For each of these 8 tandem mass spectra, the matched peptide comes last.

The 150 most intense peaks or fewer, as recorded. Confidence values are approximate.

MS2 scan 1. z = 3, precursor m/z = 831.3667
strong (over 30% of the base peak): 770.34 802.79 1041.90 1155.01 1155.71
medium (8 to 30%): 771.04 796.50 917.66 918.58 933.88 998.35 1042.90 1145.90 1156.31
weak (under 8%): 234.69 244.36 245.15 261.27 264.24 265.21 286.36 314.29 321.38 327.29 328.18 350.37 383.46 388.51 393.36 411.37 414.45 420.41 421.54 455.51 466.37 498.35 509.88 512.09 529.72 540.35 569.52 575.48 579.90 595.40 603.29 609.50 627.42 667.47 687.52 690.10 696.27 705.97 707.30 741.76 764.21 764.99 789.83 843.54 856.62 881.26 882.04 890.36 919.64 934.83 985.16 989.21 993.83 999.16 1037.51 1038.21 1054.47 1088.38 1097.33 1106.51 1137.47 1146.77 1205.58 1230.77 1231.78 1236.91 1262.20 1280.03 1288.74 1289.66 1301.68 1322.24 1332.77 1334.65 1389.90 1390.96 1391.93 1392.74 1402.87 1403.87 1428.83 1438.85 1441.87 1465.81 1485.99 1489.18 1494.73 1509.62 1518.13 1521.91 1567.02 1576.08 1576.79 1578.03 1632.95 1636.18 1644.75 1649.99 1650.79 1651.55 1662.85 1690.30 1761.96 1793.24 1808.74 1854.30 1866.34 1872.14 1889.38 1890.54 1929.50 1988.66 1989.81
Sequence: SPPESESEPYTFSHPNNGDVSSK (near certain)
PTMs: none
Cleavages seen: 11 of 22
Fragment annotation: b4-H2O = 393.36 | b4 = 411.37 | y4 = 420.41 | y4 M+1 = 421.54 | y6-NH3 = 575.48 | b6-H2O = 609.50 | b6 = 627.42 | b12-H2O²⁺ = 667.47 | y21³⁺ = 770.34 | y22-H2O³⁺ = 796.50 | y22³⁺ = 802.79 | b8 = 843.54 | y16²⁺ = 890.36 | y9 = 917.66 | y9 M+1 = 918.58 | y17²⁺ = 933.88 | y18-H2O²⁺ = 989.21 | y18²⁺ = 998.35 | y19²⁺ = 1041.90 | y10 = 1054.47 | y21-H2O²⁺ = 1145.90 | y12 = 1288.74 | y12 M+1 = 1289.66

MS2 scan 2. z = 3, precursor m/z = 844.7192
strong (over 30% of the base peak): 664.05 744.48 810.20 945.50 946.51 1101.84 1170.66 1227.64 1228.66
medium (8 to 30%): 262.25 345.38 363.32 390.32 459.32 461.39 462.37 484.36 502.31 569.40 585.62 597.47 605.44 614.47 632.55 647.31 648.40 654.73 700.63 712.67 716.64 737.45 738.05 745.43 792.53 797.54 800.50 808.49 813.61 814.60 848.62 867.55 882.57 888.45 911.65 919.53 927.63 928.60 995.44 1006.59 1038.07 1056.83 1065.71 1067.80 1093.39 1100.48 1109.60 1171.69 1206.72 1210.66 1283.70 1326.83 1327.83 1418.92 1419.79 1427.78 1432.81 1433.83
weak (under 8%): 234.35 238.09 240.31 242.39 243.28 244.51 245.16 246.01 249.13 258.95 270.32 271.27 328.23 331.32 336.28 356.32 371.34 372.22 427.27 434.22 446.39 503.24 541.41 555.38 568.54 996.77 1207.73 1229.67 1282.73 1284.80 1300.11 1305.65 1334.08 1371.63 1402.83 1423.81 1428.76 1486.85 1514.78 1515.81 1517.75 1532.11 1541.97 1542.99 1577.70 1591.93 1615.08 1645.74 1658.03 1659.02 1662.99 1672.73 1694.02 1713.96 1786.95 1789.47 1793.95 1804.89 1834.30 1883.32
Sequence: VDLAGGPEQGAGGPPEPQQQC(+57.02)QPGAS (very likely)
PTMs: carbamidomethylation on C21
Cleavages seen: 9 of 25
Fragment annotation: b3 = 328.23 | y4 = 331.32 | a4 = 371.34 | y5 = 459.32 | b13²⁺ = 555.38 | b9 = 867.55 | b11 = 995.44 | y10 = 1100.48 | b22²⁺ = 1101.84 | b13 = 1109.60 | b14 = 1206.72 | b14 M+1 = 1207.73 | y12 = 1326.83 | y12 M+1 = 1327.83 | y13 = 1423.81 | b16 = 1432.81 | b16 M+1 = 1433.83 | y18 = 1793.95

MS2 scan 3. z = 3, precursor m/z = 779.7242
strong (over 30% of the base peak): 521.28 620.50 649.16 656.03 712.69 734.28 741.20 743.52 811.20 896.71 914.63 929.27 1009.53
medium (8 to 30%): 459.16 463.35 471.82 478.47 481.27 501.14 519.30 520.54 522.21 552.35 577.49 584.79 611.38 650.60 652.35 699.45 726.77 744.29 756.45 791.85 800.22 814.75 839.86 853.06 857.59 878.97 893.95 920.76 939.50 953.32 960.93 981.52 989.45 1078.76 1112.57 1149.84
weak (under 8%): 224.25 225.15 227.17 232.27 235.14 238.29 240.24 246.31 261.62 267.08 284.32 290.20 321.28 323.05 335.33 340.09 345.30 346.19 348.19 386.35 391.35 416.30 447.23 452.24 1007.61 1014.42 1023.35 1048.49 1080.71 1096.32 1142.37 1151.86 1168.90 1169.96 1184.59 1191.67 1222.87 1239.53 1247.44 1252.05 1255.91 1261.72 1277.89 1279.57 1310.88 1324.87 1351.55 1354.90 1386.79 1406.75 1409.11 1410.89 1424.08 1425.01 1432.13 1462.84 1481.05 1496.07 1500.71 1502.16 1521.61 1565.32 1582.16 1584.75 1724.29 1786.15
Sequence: C(+57.02)NSAPAVLEILAALGTGFAC(+57.02)SSK (near certain)
PTMs: carbamidomethylation on C1 and carbamidomethylation on C20
Cleavages seen: 13 of 22
Fragment annotation: y3 = 321.28 | b3-NH3 = 345.30 | b4-NH3 = 416.30 | y4-H2O = 463.35 | b9²⁺ = 471.82 | y4 = 481.27 | y5 = 552.35 | b11²⁺ = 584.79 | b12-H2O²⁺ = 611.38 | b12²⁺ = 620.50 | b13²⁺ = 656.03 | y6 = 699.45 | b14²⁺ = 712.69 | b15²⁺ = 741.20 | y7 = 756.45 | b16²⁺ = 791.85 | b17-H2O²⁺ = 811.20 | y8 = 857.59 | b18²⁺ = 893.95 | y9 = 914.63 | b19²⁺ = 929.27 | y19²⁺ = 953.32 | b22²⁺ = 1096.32 | b11 = 1168.90 | b13 = 1310.88

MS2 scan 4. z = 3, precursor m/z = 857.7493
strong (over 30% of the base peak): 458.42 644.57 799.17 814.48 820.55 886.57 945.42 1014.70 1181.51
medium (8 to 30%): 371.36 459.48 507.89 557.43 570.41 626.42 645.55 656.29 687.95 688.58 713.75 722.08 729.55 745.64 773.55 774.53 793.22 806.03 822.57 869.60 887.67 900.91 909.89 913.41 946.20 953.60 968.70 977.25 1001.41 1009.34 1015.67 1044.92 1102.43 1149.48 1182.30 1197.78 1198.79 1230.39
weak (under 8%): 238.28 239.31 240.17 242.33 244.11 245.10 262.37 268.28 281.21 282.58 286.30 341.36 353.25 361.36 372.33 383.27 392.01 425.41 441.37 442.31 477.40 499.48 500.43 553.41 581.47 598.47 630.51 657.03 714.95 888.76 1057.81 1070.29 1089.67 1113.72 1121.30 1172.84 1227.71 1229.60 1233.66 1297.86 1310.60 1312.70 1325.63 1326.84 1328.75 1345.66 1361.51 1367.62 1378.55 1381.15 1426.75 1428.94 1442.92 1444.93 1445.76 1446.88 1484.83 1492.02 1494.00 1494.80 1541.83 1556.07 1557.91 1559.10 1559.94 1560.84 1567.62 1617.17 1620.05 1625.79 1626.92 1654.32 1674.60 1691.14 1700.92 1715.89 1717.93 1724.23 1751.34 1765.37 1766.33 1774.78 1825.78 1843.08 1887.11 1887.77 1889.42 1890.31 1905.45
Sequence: IPGTDAQAQAEDM(+15.99)NVKLEGEPSVR (near certain)
PTMs: oxidation on M13
Cleavages seen: 20 of 23
Fragment annotation: b3 = 268.28 | a4 = 341.36 | y3 = 361.36 | y4-NH3 = 441.37 | y4 = 458.42 | y4 M+1 = 459.48 | y9²⁺ = 507.89 | y10²⁺ = 557.43 | y5-NH3 = 570.41 | y6-H2O = 626.42 | y6 = 644.57 | y6 M+1 = 645.55 | y12²⁺ = 687.95 | y13²⁺ = 745.64 | y7 = 773.55 | y7 M+1 = 774.53 | y23³⁺ = 820.55 | y8-NH3 = 869.60 | y8 = 886.57 | y8 M+1 = 887.67 | y16²⁺ = 909.89 | y17²⁺ = 945.42 | b10 = 953.60 | y18²⁺ = 1009.34 | y9 = 1014.70 | y9 M+1 = 1015.67 | y19²⁺ = 1044.92 | b20²⁺ = 1057.81 | y20²⁺ = 1102.43 | y10 = 1113.72 | b22²⁺ = 1149.48 | y22²⁺ = 1181.51 | b12 = 1197.78 | b12 M+1 = 1198.79 | y11 = 1227.71 | y23²⁺ = 1229.60 | b15 = 1557.91 | b15 M+1 = 1559.10

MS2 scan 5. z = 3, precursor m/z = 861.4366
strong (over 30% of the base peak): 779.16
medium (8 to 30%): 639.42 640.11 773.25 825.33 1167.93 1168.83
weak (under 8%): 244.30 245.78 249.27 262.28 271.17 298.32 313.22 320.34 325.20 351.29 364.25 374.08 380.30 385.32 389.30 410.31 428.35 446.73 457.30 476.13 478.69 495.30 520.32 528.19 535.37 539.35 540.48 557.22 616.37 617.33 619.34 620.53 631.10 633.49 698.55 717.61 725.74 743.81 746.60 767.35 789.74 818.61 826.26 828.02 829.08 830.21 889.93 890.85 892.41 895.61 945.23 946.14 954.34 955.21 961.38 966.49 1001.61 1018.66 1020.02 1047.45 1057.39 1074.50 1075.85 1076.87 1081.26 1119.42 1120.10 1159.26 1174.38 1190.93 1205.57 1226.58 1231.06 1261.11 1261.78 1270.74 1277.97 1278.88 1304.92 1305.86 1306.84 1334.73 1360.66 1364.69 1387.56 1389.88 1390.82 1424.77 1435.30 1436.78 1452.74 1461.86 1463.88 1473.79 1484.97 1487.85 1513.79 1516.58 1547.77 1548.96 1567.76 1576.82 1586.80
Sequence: TFPSGGEEEAKGDAHLRPTSLVQR (very likely)
PTMs: none
Cleavages seen: 11 of 23
Fragment annotation: y11²⁺ = 639.42 | y20³⁺ = 717.61 | y13²⁺ = 725.74 | y21³⁺ = 746.60 | y22³⁺ = 779.16 | y14²⁺ = 789.74 | y15²⁺ = 825.33 | y23³⁺ = 828.02 | y16²⁺ = 889.93 | y17²⁺ = 954.34 | y18²⁺ = 1018.66 | y20²⁺ = 1075.85 | y21²⁺ = 1119.42 | y22²⁺ = 1167.93

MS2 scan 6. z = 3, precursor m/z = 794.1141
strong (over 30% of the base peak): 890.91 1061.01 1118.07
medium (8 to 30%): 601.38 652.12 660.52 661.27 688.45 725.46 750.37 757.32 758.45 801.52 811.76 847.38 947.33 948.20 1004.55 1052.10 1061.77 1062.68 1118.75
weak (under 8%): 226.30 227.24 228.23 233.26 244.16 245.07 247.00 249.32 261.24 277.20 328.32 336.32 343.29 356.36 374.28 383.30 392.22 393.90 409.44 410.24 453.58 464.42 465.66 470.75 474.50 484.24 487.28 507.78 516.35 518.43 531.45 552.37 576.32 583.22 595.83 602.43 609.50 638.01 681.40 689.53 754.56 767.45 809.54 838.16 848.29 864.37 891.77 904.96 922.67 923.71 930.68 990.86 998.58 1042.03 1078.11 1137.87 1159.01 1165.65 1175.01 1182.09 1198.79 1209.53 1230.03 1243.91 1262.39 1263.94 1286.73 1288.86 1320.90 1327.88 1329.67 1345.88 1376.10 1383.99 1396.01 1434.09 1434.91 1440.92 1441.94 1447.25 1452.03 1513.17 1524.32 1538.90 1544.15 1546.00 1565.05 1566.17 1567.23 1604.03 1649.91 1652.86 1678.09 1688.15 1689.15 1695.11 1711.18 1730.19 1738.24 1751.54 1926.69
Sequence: KNLAGPVEIIGNIMEISNLLNK (near certain)
PTMs: none
Cleavages seen: 14 of 21
Fragment annotation: y2 = 261.24 | y3 = 374.28 | b5 = 484.24 | y4 = 487.28 | b10²⁺ = 518.43 | y9²⁺ = 531.45 | y5 = 601.38 | y5 M+1 = 602.43 | b13²⁺ = 660.52 | y6 = 688.45 | y7 = 801.52 | b8 = 809.54 | b16-H2O²⁺ = 838.16 | b16²⁺ = 847.38 | b17²⁺ = 890.91 | b9 = 922.67 | y8 = 930.68 | b18²⁺ = 947.33 | b20²⁺ = 1061.01 | b21²⁺ = 1118.07 | y11 = 1288.86

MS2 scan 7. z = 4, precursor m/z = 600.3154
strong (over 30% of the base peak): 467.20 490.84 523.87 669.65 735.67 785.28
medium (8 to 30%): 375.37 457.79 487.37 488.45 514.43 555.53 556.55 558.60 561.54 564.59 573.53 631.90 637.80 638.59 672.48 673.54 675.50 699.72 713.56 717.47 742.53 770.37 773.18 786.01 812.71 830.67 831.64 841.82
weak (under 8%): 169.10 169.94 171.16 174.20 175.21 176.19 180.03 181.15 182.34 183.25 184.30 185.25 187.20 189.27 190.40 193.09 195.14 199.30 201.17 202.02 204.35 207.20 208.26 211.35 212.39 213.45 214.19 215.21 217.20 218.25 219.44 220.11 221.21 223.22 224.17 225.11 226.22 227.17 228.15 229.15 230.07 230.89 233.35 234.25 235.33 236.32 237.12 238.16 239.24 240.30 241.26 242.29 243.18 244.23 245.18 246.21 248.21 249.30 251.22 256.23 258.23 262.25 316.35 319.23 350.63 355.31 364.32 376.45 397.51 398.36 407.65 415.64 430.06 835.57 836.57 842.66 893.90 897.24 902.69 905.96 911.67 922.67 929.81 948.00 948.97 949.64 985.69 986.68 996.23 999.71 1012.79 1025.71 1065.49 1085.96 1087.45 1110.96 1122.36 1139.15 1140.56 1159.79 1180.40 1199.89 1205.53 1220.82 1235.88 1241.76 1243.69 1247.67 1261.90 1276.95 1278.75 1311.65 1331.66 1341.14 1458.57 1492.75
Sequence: RSYRPTHPDC(+57.02)QAVLQTLLSR (near certain)
PTMs: carbamidomethylation on C10
Cleavages seen: 8 of 19
Fragment annotation: y1 = 175.21 | b2-H2O = 226.22 | y2 = 262.25 | y3 = 375.37 | b11³⁺ = 467.20 | y4 = 488.45 | b12³⁺ = 490.84 | b13³⁺ = 523.87 | b14³⁺ = 561.54 | b16³⁺ = 637.80 | b17-H2O³⁺ = 669.65 | b17³⁺ = 675.50 | y6 = 717.47 | b12²⁺ = 735.67 | b13²⁺ = 785.28 | y7-H2O = 812.71 | y7 = 830.67 | y7 M+1 = 831.64 | b14²⁺ = 841.82 | y8-H2O = 911.67 | y8 = 929.81 | b17²⁺ = 1012.79

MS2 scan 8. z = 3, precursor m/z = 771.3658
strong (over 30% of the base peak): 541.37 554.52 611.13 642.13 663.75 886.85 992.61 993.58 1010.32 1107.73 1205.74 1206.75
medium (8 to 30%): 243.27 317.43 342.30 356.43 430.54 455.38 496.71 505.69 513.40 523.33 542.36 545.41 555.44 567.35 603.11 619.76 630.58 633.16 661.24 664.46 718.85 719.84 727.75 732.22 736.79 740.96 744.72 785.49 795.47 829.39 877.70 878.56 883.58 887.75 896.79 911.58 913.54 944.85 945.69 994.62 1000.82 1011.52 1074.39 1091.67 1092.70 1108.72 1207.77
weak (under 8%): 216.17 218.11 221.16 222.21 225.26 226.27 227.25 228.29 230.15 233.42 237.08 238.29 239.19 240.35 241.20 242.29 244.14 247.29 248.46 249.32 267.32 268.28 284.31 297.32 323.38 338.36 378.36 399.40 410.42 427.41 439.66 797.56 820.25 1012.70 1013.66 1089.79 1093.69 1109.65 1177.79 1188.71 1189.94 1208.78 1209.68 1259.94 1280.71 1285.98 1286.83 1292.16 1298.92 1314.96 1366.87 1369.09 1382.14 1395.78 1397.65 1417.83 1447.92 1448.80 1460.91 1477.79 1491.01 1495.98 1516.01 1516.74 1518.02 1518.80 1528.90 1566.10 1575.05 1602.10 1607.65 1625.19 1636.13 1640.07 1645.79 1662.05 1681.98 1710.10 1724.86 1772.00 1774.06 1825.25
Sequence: FFEARPEDVNPPKEDYGSSK (near certain)
PTMs: none
Cleavages seen: 9 of 19
Fragment annotation: a2 = 267.32 | y4 = 378.36 | y5-H2O = 523.33 | y5 = 541.37 | y5 M+1 = 542.36 | y10-H2O²⁺ = 545.41 | y10²⁺ = 554.52 | y11²⁺ = 611.13 | y17³⁺ = 630.58 | y12²⁺ = 661.24 | y7 = 785.49 | b14-H2O²⁺ = 820.25 | b14²⁺ = 829.39 | b15-H2O²⁺ or b7 = 877.70 | b15²⁺ = 886.85 | y8 = 913.54 | b8 = 992.61 | b8 M+1 = 993.58 | y18-H2O²⁺ = 1000.82 | b9 = 1091.67 | y10 = 1107.73 | y10 M+1 = 1108.72 | b10-NH3 = 1188.71 | b10 = 1205.74 | b10 M+1 = 1206.75 | y13-H2O = 1417.83 | b15 = 1772.00

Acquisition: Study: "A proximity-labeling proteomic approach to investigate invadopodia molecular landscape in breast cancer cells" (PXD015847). Biological source: Homo sapiens. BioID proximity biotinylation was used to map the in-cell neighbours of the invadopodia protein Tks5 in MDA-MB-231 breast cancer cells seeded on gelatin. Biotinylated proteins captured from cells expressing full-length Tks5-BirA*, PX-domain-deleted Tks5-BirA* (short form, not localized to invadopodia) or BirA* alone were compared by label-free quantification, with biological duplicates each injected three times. Peptides were produced with trypsin as the protease. The mass spectrometer used for acquisition was LTQ Orbitrap Velos. Expect fragment mass errors of up to 0.5 m/z.